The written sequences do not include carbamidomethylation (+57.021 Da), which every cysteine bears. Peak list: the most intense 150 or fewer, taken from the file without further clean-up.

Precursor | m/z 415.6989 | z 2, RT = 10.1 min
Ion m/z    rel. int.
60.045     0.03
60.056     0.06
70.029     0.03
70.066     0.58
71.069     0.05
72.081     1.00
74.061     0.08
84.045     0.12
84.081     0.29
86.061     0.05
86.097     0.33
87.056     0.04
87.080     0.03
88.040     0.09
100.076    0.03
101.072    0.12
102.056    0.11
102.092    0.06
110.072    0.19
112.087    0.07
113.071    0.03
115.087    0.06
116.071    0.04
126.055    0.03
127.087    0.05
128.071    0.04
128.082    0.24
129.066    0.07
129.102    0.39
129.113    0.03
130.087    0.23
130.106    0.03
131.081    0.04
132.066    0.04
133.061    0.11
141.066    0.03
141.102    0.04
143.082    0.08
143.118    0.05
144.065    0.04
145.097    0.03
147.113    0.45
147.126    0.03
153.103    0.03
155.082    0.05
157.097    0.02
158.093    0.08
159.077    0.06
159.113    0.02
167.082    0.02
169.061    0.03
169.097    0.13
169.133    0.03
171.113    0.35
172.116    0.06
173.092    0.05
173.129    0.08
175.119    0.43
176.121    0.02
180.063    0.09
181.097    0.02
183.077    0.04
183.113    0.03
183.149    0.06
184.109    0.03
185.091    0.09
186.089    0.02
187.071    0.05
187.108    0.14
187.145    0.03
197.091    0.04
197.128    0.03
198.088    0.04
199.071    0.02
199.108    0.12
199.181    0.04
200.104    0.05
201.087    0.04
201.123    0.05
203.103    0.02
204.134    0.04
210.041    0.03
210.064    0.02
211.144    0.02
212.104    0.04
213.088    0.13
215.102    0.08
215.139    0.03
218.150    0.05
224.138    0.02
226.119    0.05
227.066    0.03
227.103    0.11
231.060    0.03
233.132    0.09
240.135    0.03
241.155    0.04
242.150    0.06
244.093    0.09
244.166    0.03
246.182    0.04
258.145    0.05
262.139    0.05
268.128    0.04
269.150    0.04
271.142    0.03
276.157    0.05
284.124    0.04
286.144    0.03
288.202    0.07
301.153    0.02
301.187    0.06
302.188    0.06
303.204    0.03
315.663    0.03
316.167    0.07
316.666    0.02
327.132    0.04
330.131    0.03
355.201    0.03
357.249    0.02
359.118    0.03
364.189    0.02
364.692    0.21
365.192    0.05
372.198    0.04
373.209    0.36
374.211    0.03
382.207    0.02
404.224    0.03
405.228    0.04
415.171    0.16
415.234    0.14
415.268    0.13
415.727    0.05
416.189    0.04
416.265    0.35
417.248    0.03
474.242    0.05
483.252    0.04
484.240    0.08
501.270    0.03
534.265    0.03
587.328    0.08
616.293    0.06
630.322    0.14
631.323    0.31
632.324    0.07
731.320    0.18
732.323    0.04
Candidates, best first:
1. VDDQPEK - 99%
Matched intensity: 37%; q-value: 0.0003; Protein's organism: Caenorhabditis elegans; Measured neutral mass: 829.383 Da; Residues the ladder does not order: none
Matched peaks: 70.066: imm(P), 71.069: imm(P) 13C, 72.081: imm(V), 84.045: imm(E-H2O), 84.081: imm(K-NH3), 88.040: imm(D), 101.072: imm(Q), 102.056: imm(E), 129.102: y1-H2O, 130.087: y1-NH3, 130.106: y1-H2O 13C, 147.113: y1, 187.108: a2, 197.091: b2-H2O, 215.102: b2, 258.145: y2-H2O, 276.157: y2, 330.131: b3, 355.201: y3-H2O, 359.118: internal-DDQ, 373.209: y3, 374.211: y3 13C, 483.252: y4-H2O, 484.240: y4-NH3, 501.270: y4, 616.293: y5, 731.320: y6, 732.323: y6 13C

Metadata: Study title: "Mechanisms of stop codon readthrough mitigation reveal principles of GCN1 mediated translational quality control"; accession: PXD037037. The study's record names Caenorhabditis elegans and Homo sapiens. Cleavage enzyme: trypsin. Mass spectrometer Q Exactive HF, fragmentation HCD.